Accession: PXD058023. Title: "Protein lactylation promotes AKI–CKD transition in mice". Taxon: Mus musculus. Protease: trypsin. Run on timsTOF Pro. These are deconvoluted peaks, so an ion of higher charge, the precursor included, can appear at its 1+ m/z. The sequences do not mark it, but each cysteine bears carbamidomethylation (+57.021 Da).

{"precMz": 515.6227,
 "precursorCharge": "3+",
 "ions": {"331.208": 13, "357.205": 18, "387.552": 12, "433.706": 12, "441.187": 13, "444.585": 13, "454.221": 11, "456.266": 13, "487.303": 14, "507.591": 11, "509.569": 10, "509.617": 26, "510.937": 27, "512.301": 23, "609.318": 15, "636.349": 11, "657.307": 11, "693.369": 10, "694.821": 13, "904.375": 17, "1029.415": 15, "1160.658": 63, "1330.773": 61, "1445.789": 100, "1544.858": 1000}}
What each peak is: y3 (331.208), y8++ (512.301), y9 (1160.658), y11 (1330.773), y12 (1445.789), precursor-H2O+++ (509.617), precursor (1544.858)
Shortlist:
1. VDAVHLLK(+86.04)DHVGR - speculative, 35%
Neutral mass: 1543.846 Da